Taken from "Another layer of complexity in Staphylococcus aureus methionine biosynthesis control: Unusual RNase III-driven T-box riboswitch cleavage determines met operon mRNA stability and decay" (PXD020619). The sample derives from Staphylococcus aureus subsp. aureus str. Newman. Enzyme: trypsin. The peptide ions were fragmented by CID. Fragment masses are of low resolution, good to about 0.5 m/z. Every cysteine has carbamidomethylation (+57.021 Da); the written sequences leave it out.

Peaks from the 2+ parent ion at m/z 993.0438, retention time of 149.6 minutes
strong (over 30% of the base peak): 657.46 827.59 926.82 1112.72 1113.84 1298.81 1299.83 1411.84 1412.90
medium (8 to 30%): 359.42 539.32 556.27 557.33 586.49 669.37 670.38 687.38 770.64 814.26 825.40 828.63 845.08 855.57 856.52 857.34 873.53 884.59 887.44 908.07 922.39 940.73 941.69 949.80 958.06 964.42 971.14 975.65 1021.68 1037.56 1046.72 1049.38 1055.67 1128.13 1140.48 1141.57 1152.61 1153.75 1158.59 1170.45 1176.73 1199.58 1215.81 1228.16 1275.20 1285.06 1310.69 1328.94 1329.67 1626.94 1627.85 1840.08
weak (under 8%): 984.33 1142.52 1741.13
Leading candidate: DGNSSIIWGDLGIANILVK (confidence 99%)
Modifications: none
Elemental formula: C89H145N23O28
Monoisotopic mass: 1984.0629 Da
Error: +5.1 ppm
Intensity explained: 68%
From protein: Uncharacterized protein (NWMN_0777, A0A0H3K6W8)
Assigned peaks:
| m/z | ion |
|---|---|
| 359.42 | y3 |
| 586.49 | y5 |
| 657.46 | y6 |
| 770.64 | y7 |
| 827.59 | y8 |
| 940.73 | y9 |
| 1055.67 | y10 |
| 1112.72 | y11 |
| 1298.81 | y12 |
| 1411.84 | y13 |
| 687.38 | b7 |
| 873.53 | b8 |
| 1158.59 | b11 |
| 1626.94 | b16 |
| 926.82 | y18-H2O++ |
| 556.27 | b6-H2O |
| 669.37 | b7-H2O |
| 670.38 | b7-NH3 |
| 855.57 | b8-H2O |
| 856.52 | b8-NH3 |
| 1141.57 | b11-NH3 |
| 1310.69 | b13-H2O |
| 984.33 | precursor-H2O++ |
| 828.63 | y8 M+1 |
| 857.34 | b8-NH3 M+1 |
| 941.69 | y9 M+1 |
| 1113.84 | y11 M+1 |
| 1142.52 | b11-NH3 M+1 |
| 1299.83 | y12 M+1 |
| 1412.90 | y13 M+1 |
| 1627.85 | b16 M+1 |